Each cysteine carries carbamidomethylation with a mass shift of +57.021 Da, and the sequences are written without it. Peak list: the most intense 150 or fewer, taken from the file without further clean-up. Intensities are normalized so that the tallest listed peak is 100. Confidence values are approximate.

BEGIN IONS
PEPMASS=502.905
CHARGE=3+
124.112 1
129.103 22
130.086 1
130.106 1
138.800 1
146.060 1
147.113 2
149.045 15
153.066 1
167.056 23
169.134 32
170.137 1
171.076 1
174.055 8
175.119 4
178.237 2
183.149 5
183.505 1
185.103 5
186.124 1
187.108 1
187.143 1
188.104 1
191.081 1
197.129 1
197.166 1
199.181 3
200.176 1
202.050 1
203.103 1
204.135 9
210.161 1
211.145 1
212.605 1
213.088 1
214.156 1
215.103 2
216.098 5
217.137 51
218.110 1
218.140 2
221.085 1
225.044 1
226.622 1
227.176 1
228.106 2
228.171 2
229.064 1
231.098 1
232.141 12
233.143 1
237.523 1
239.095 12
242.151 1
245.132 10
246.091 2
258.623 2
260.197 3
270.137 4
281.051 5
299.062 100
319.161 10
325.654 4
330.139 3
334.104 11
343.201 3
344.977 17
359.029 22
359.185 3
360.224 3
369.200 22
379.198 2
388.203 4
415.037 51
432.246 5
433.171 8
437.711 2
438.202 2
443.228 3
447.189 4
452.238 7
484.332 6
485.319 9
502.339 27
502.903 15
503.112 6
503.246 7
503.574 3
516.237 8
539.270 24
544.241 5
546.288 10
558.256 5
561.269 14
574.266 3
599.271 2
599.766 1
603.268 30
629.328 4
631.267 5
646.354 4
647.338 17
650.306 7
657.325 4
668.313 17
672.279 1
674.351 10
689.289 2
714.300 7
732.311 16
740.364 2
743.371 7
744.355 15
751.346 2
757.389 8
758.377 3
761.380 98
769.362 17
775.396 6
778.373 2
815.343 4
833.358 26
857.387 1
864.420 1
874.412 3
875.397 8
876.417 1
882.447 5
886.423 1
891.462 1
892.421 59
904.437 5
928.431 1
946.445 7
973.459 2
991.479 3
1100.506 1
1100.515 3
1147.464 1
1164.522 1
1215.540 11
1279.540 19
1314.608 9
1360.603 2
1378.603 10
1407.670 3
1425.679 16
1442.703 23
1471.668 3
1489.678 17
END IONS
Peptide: KVDW[Dioxidation]LTESM[Oxidation]HGR (prob. 90%)
Modified residues: dioxidation on W4 and oxidation on M9 | Calculated mass: 1505.6933 Da | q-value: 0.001 | Order not shown by the fragments: none
Explained peaks:
175.12	y1
185.10	y3²⁺
200.18	a2
210.16	b2-H2O
211.15	b2-NH3
226.62	y4-CH4SO²⁺
228.17	b2
232.14	y2
233.14	y2 isotope
258.62	y4²⁺
343.20	b3
369.20	y3
379.20	b6-H2O²⁺
388.20	b6²⁺
433.17	internal VDW[Dioxidation]
447.19	internal DW[Dioxidation]L
452.24	y4-CH4SO
502.90	prec³⁺
516.24	y4
539.27	y5-CH4SO
544.24	b4-NH3
561.27	b4
603.27	y5
631.27	y10-H2O²⁺
646.35	a5
657.33	b5-NH3
668.31	y6-CH4SO
674.35	b5
714.30	y6-H2O
732.31	y6
757.39	b6-H2O
758.38	b6-NH3
769.36	y7-CH4SO
775.40	b6
815.34	y7-H2O
833.36	y7
882.45	y8-CH4SO
886.42	b7-H2O
904.44	b7
928.43	y8-H2O
946.45	y8
973.46	b8-H2O
991.48	b8
1100.52	y9-CH4SO
1164.52	y9
1215.54	y10-CH4SO
1279.54	y10
1314.61	y11-CH4SO
1360.60	y11-H2O
1378.60	y11

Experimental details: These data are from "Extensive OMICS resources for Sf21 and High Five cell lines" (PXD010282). The study's record names Spodoptera frugiperda and Trichoplusia ni. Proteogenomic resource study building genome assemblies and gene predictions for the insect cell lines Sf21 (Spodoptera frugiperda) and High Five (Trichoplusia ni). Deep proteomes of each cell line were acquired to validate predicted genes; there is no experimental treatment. Conditions of this sample: strain: High Five; material: cells; extract: tryptic peptides, high pH reversed-phase prefractionated; method: MaxQuant Andromeda peak list, HCD FTMS. Digestion enzyme: trypsin. Where isotope peaks gave a fragment's charge, it was converted to its singly charged m/z.